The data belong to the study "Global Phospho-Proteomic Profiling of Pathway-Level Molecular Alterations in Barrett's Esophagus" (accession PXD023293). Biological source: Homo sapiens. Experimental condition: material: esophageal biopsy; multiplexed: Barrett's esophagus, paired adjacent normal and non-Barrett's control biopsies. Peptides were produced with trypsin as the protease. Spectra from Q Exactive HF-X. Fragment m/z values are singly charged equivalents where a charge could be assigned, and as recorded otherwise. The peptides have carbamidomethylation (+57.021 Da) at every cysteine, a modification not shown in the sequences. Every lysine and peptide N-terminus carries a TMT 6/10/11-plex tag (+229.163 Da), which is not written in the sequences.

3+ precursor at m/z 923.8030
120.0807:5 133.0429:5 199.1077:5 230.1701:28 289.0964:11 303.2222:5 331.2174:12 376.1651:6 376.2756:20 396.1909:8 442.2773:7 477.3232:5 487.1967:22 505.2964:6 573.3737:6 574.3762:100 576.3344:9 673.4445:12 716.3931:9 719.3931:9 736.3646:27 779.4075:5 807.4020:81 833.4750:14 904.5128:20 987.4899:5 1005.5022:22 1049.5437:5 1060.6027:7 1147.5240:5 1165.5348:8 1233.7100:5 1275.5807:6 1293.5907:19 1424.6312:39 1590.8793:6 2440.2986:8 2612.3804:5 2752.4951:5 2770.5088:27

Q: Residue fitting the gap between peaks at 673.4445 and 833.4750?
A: Here the gap is 160.0305, a match for cysteine (C) with carbamidomethylation with its residue mass of 160.0306.

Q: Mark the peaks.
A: 376.2756 (y1); 477.3232 (y2); 574.3762 (y3); 673.4445 (y4); 833.4750 (y5); 904.5128 (y6); 1060.6027 (y8); 505.2964 (b3); 576.3344 (b4); 736.3646 (b5); 807.4020 (b6); 1005.5022 (b8); 1165.5348 (b9); 1293.5907 (b10); 1424.6312 (b11); 987.4899 (b8-H2O); 1147.5240 (b9-H2O); 1275.5807 (b10-H2O); 779.4075 (a6); 199.1077 (internal-PT); 289.0964 (internal-CQ); 487.1967 (internal-PTCQ); 120.0807 (F immonium); 133.0429 (C(cam) immonium); 230.1701 (whole tag)

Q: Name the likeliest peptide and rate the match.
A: FGAACAPTCQMLATGVACVPTK
Probability correct: 0.99

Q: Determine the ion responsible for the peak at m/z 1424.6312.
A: The identity of the m/z 1424.6312 peak is b11: the first 11 residues (FGAACAPTCQM), charge 1+.

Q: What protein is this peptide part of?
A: Mucin-6 (MUC6, Q6W4X9), residues 781 to 802.

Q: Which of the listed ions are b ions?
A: b3, b4, b5, b6, b8, b9, b10 and b11.

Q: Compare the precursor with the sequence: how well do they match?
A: Calculated m/z: 923.8035; error: -0.6 ppm.